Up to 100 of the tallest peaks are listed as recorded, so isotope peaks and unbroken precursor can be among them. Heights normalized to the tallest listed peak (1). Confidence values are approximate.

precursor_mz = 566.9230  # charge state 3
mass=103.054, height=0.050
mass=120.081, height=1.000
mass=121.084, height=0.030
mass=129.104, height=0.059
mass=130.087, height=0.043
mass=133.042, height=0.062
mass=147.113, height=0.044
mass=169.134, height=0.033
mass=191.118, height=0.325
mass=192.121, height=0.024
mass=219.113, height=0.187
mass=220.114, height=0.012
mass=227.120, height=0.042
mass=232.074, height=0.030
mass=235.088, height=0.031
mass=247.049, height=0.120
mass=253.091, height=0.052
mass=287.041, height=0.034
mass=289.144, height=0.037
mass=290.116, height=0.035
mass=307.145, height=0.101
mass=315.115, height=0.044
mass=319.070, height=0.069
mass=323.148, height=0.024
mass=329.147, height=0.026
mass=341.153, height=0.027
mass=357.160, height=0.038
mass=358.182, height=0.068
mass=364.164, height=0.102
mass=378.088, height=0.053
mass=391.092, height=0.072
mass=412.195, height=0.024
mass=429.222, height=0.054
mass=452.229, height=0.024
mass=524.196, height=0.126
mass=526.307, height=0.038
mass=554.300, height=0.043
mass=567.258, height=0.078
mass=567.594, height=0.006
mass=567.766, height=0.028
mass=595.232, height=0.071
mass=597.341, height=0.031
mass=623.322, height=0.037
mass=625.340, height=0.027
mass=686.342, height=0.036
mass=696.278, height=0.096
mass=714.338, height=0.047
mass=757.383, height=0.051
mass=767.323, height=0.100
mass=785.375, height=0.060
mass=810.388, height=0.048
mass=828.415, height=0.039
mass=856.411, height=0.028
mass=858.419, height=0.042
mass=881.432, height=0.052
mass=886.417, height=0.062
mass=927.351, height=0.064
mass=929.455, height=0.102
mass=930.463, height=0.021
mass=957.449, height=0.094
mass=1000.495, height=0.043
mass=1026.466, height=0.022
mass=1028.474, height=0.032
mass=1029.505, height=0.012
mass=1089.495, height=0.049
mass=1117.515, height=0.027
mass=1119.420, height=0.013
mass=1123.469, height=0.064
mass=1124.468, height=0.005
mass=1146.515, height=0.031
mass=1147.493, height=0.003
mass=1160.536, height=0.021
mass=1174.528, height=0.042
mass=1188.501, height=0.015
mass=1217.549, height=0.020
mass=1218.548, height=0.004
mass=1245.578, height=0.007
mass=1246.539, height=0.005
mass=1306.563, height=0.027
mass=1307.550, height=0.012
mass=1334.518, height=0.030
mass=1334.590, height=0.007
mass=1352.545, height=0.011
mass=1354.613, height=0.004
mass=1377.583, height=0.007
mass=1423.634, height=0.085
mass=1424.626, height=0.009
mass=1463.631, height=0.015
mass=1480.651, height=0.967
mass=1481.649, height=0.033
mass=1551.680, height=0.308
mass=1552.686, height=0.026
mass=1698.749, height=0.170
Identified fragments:
mz,ion
147.113,y1
307.145,y2
364.164,y3
524.196,y4
595.232,y5
696.278,y6
767.323,y7
927.351,y8
1123.469,y10
1423.634,y13
1480.651,y14
1551.680,y15
219.113,b2
129.104,y1-H2O
130.087,y1-NH3
290.116,y2-NH3
1463.631,y14-NH3
191.118,a2
1698.749,prec
232.074,int C[+57.0215]A
357.160,int PVC[+57.0215]
358.182,int GGSR
378.088,int C[+57.0215]GC[+57.0215]
120.081,F immonium
133.042,C(cam) immonium
121.084,F immonium isotope
192.121,a2 isotope
220.114,b2 isotope
1124.468,y10 isotope
1424.626,y13 isotope
1481.649,y14 isotope
1552.686,y15 isotope
Match: FAGGSRPVC[+57.0215]ATAC[+57.0215]GC[+57.0215]K (high, 99%)
Mass error: +2.1 ppm; Matched intensity: 67%; Bonds covered: 12 of 15; Observed mass: 1697.747 Da; Order not fixed by the main ion series: G4-R6, P7-V8

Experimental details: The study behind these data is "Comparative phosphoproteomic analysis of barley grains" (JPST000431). Experimental condition: organism: Hordeum vulgare; material: seed embryo; extract: phosphopeptide enrichment (HAMMOC). Proteins were subjected to digestion with trypsin. Analysis was carried out on TripleTOF 5600.